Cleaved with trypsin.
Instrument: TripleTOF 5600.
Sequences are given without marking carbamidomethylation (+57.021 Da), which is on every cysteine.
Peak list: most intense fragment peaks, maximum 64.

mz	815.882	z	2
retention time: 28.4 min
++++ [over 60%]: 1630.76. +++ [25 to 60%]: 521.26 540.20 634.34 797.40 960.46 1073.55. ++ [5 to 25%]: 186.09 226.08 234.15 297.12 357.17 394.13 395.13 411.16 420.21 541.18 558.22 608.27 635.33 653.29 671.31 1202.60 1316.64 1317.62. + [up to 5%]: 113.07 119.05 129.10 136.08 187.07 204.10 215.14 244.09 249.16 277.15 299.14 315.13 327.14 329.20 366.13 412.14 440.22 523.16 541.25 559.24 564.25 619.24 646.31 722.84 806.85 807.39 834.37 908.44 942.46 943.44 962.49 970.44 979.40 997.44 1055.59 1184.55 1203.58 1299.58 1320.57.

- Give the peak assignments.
  234.15: y2 +SK; 420.21: y4 +GE; 521.26: y5 +T; 634.34: y6 +I; 797.40: y7 +Y; 960.46: y8 +Y; 1073.55: y9 +I; 1202.60: y10 +E; 1316.64: y11 +N; 722.84: y12^2 +Q; 315.13: b3 +EGQ; 558.22: b5 +NE; 671.31: b6 +I; 834.37: b7 +Y; 997.44: b8 +Y; 942.46: y8-18; 943.44: y8-17; 297.12: b3-18; 411.16: b4-18; 412.14: b4-17; 540.20: b5-18; 541.18: b5-17; 653.29: b6-18; 979.40: b8-18; 1630.76: parent; 215.14: int IT; 226.08: int NE-18; 244.09: int NE; 249.16: int IY-28; 277.15: int IY; 440.22: int IYY; 136.08: imm Y

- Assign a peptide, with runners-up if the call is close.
    EGQNEIYYITGESK - firm, 99%

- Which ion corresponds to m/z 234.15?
  What appears at m/z 234.15 is y2, namely the last 2 residues (SK), charge 1+.

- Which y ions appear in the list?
  y2, y4, y5, y6, y7, y8, y9, y10, y11 and y12.

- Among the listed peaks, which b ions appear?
  b3, b5, b6, b7 and b8.

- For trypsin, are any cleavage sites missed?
  Zero.